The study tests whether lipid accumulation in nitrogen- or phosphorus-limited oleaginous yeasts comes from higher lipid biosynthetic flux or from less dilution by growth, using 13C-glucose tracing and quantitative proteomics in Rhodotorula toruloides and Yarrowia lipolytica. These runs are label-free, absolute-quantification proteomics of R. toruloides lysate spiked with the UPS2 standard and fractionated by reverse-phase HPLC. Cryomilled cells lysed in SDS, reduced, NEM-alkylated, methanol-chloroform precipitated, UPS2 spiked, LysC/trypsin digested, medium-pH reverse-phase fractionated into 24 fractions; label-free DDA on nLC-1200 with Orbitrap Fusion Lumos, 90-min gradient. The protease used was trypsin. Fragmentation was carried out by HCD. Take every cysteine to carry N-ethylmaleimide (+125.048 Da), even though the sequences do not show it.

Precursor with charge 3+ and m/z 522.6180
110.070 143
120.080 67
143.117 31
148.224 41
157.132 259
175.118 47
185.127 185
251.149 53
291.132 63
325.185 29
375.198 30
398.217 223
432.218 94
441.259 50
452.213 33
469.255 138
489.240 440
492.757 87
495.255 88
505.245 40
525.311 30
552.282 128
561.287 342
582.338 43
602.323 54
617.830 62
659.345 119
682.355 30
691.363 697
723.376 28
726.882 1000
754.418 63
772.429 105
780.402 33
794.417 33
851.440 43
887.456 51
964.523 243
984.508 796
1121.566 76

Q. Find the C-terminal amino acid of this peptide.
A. Arginine [R].

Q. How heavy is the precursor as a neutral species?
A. It is 1564.832 Da, since (m/z − 1.00728) × 3 gives that value.

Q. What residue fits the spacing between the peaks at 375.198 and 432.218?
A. Taking the difference yields 57.020, in agreement with glycine (G), residue mass 57.021.

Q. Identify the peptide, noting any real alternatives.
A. IAFIHPDLGLGGAER
Est. probability: 99%

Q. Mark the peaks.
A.
| m/z | ion |
|---|---|
| 175.118 | y(1) |
| 375.198 | y(3) |
| 432.218 | y(4) |
| 489.240 | y(5) |
| 602.323 | y(6) |
| 659.345 | y(7) |
| 772.429 | y(8) |
| 887.456 | y(9) |
| 984.508 | y(10) |
| 492.757 | y(10)²⁺ |
| 1121.566 | y(11) |
| 561.287 | y(11)²⁺ |
| 617.830 | y(12)²⁺ |
| 691.363 | y(13)²⁺ |
| 726.882 | y(14)²⁺ |
| 185.127 | b(2) |
| 582.338 | b(5) |
| 794.417 | b(7) |
| 964.523 | b(9) |
| 754.418 | y(8)-H2O |
| 552.282 | y(11)-H2O²⁺ |
| 682.355 | y(13)-H2O²⁺ |
| 157.132 | a(2) |
| 251.149 | IH internal |
| 398.217 | FIH internal |
| 469.255 | AFIH internal |
| 110.070 | imm(H) |
| 120.080 | imm(F) |

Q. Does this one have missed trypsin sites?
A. Zero missed sites.